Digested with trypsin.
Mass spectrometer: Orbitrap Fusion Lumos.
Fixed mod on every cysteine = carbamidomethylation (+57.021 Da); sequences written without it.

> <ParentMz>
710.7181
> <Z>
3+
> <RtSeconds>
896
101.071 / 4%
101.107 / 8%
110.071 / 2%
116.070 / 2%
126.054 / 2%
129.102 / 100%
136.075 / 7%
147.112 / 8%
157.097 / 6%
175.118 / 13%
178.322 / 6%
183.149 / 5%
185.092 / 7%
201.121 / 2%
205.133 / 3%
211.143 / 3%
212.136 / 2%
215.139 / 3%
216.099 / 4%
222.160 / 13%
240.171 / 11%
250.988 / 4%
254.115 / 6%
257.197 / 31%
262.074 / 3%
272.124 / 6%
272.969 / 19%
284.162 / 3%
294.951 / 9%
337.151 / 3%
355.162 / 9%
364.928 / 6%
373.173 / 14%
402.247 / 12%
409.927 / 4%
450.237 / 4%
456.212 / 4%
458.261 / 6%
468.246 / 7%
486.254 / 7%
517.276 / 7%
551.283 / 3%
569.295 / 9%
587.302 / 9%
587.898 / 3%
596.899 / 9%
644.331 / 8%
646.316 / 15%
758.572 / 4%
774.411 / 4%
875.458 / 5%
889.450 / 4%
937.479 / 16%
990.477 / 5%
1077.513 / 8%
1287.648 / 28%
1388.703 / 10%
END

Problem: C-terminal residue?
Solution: Arginine (R).

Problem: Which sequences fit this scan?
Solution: {"KKPSSTITPLSDTKEDVQR": "firm"}

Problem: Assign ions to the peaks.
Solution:
m/z 175.118: y1
m/z 402.247: y3
m/z 517.276: y4
m/z 646.316: y5
m/z 774.411: y6
m/z 875.458: y7
m/z 990.477: y8
m/z 1077.513: y9
m/z 1287.648: y11
m/z 644.331: y11^2
m/z 1388.703: y12
m/z 937.479: y17^2
m/z 257.197: b2
m/z 129.102: b2^2
m/z 240.171: b2-NH3
m/z 101.107: a1
m/z 157.097: internal PS-CO
m/z 183.149: internal PL-CO
m/z 185.092: internal PS
m/z 211.143: internal PL
m/z 215.139: internal TI
m/z 254.115: internal PSS-H2O
m/z 272.124: internal PSS
m/z 355.162: internal KED-H2O
m/z 373.173: internal KED
m/z 486.254: internal PSSTI
m/z 587.302: internal PSSTIT
m/z 101.071: Q immonium

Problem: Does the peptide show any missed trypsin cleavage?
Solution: Missed sites: 2, after K1 and K14.